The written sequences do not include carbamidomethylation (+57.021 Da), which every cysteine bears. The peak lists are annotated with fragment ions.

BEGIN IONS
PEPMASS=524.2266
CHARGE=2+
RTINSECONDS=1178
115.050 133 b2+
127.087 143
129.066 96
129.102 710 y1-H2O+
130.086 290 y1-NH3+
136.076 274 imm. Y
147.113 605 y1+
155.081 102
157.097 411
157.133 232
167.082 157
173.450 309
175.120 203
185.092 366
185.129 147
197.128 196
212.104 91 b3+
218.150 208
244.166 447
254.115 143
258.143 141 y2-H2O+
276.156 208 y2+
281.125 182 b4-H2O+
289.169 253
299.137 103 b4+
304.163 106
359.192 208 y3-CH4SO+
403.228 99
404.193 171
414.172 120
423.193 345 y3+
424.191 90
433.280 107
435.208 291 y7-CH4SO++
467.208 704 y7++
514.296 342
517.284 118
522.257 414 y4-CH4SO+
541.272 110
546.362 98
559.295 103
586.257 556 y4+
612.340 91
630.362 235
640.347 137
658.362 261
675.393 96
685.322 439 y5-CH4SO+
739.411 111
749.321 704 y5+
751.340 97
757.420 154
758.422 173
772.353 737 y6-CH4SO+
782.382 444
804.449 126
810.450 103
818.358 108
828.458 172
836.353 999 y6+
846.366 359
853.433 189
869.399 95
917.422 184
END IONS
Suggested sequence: GGPSYYM[Oxidation]EK [99%]
PTMs: oxidation on M7
Elemental formula: C46H66N10O16S
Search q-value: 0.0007
Stretches of unproven order: none

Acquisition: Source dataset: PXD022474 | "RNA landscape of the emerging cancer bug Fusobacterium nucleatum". Source organism: Fusobacterium nucleatum subsp. nucleatum ATCC 23726. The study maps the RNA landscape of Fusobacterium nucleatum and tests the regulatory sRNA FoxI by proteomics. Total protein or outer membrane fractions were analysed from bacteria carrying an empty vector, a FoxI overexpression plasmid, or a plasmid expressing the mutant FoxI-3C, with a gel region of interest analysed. The sample: strain: ATCC 23726. Digest: trypsin. Spectra were acquired by HCD fragmentation; the instrument was Orbitrap Fusion.